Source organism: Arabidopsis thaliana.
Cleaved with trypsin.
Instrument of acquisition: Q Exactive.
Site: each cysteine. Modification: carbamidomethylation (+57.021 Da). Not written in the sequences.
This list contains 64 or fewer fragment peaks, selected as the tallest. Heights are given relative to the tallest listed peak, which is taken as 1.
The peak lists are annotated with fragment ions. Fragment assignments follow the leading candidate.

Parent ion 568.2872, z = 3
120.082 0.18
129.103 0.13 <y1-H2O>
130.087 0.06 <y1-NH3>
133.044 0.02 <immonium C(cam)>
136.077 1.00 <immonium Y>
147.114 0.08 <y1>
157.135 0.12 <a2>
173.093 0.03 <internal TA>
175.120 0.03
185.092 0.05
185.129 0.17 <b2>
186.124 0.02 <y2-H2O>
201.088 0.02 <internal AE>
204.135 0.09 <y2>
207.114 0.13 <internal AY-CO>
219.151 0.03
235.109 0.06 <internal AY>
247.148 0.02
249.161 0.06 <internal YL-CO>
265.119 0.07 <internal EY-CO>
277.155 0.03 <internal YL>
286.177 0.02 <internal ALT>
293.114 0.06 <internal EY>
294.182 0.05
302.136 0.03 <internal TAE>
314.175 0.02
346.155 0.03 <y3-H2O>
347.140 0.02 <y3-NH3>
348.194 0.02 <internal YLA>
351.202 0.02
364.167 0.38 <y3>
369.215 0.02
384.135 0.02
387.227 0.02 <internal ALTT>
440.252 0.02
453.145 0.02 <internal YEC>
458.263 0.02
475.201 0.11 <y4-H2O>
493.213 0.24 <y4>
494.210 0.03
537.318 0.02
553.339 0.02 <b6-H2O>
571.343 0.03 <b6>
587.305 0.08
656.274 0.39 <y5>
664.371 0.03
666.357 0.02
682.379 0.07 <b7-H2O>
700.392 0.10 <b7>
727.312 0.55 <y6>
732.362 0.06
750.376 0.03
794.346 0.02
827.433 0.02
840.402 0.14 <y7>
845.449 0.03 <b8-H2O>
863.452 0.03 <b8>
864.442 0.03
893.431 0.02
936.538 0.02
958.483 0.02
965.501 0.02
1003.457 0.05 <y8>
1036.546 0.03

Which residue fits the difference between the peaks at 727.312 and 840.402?
Gap: 113.090 | Match: leucine or isoleucine (L/I) | Residue mass: 113.084

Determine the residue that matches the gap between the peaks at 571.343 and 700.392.
That is a gap of 129.049, so it matches glutamate (E) (residue mass 129.043).

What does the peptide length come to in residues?
Peptide length = 15 residues.

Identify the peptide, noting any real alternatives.
  IALTTAEYLAYECGK [99%]